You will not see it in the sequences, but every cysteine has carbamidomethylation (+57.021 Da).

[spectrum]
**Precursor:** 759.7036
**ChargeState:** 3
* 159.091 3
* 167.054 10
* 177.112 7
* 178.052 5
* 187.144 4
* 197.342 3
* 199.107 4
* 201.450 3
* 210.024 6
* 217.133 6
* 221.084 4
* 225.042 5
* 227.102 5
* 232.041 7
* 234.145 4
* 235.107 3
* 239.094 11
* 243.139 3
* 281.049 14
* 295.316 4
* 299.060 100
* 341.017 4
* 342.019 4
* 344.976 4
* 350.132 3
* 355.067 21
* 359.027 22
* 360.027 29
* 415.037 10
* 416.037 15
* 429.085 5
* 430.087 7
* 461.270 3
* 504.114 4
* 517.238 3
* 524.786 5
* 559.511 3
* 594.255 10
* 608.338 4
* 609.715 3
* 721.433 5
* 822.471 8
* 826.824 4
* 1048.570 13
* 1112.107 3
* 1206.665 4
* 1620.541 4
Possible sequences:
- YTEEPFSFDLPETLFNISK, 0.90
Modifications: none | Calculated mass: 2276.0889 Da | Precursor mass error: +0.0 ppm | Bonds covered: 5 of 18 | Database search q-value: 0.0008 | Protein: Intraflagellar transport protein 122 homolog (Ift122, Q6NWV3) | Precursor neutral mass: 2276.089 Da | Order not fixed by the main ion series: Y1-L10, P11-E12, T13-L14, N16-I17, S18-K19
Peak annotations: 234.15 is y2, 461.27 is y4, 524.79 is y9 2+, 608.34 is y5, 822.47 is y7, 1048.57 is y9

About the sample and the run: This sample is of Mus musculus origin. Sample details: strain: C57BL/6J; material: testis; time: 8 weeks of age; extract: calmodulin immunoprecipitation eluate. The protease here was trypsin. The peptides were measured on Q Exactive HF. Charge deconvolution was applied to those fragments whose charge was readable.